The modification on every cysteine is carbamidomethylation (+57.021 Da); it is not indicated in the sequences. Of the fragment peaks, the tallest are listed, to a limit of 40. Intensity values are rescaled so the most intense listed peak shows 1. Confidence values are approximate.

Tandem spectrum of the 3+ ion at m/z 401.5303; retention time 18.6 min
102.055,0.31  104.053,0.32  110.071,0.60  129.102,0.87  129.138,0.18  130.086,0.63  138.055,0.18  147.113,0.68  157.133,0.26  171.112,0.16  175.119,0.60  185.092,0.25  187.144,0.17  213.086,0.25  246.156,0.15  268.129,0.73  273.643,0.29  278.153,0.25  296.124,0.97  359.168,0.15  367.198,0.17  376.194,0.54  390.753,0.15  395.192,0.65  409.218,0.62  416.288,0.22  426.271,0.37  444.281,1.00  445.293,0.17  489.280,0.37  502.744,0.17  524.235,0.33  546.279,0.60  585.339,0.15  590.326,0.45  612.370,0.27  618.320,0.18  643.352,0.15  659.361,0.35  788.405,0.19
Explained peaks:
| m/z | ion |
|---|---|
| 175.119 | y1 |
| 246.156 | y2 |
| 409.218 | y3 |
| 546.279 | y4 |
| 273.643 | y4^2 |
| 659.361 | y5 |
| 788.405 | y6 |
| 502.744 | y8^2 |
| 296.124 | b3-H2O |
| 171.112 | a2 |
| 102.055 | imm(E) |
| 110.071 | imm(H) |
Candidate sequences:
* TPDTELHYAR, 0.99
Modified residues: none
Calculated mass: 1201.5728 Da
Explained intensity: 33%
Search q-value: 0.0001
Observed mass: 1201.569 Da

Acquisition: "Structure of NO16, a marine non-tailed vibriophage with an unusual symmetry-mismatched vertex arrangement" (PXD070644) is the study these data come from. The study covers Vibrio anguillarum and Elsinorevirus NO16. Conditions of this sample: material: SDS-PAGE gel band (60 kDa) of purified phage preparation; extract: in-gel trypsin digestion. The peptides result from digestion with trypsin. Spectra were recorded on Orbitrap Exploris 240 using HCD fragmentation.